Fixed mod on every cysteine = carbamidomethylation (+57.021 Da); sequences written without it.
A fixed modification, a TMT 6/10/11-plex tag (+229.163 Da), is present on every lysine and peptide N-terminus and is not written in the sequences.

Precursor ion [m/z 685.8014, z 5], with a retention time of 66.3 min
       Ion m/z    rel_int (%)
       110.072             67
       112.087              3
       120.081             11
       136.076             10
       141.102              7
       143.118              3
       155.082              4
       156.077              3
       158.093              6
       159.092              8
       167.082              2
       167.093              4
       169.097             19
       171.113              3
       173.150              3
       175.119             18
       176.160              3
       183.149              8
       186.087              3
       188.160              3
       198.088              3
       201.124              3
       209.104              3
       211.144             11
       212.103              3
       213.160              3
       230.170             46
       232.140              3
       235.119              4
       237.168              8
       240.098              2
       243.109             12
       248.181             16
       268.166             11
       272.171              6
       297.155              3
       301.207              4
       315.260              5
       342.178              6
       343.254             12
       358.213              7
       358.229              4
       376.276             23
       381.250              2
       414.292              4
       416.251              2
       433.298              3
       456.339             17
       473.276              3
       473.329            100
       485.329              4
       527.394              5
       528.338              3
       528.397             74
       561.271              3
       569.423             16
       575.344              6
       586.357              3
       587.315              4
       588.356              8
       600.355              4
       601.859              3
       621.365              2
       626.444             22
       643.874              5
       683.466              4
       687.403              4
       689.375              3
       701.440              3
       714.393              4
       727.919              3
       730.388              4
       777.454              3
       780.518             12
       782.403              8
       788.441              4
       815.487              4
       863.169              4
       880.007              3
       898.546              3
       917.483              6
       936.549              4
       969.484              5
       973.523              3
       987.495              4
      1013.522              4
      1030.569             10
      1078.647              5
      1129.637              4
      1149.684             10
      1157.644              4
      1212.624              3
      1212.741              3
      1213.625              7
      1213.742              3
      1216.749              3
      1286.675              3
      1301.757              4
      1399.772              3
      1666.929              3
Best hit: LLLGPGPSNAHPAVLEAISRPPIGHLDPK
Estimated confidence: 99%
Modified residues: only the fixed ones
Mass error: -1.6 ppm
Matched intensity: 57%
Backbone bonds with an ion: 18 of 28
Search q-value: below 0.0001
Observed mass: 3423.971 Da
Explained peaks:
Imm-H 110.072
Imm-R-NH3 112.087
internal-PA-CO 141.102
internal-LG-CO 143.118
internal-GP 155.082
internal-NA-CO 158.093
internal-PA 169.097
internal-LG 171.113
internal-PI-CO 183.149
internal-NA 186.087
internal-IS 201.124
internal-AH 209.104
internal-PI 211.144
internal-GPG 212.103
internal-VL 213.160
whole tag 230.170
internal-HP 235.119
y2++ 237.168
internal-LGP 268.166
a1 315.260
b1 343.254
y1 376.276
internal-LLGP 381.250
b2 456.339
y2 473.329
b3 569.423
y3 588.356
y9++ 601.859
b4 626.444
b11++ 643.874
y4 701.440
b13++ 727.919
b14++ 777.454
b6 780.518
y13++ 815.487
b24+++ 863.169
y14++ 880.007
y15++ 936.549
b9 1078.647
b10 1149.684

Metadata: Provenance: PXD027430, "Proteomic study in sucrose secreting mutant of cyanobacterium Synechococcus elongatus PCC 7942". Sampled organism(s): Synechococcus elongatus PCC 7942 = FACHB-805. Proteomic analysis of a Synechococcus elongatus PCC 7942 strain engineered for inducible sucrose secretion, to see how sucrose export changes the proteome. Samples were TMT-labelled and pooled, so the single run holds several conditions mixed together. Digestion of the proteins employed trypsin. Instrument used: Q Exactive HF.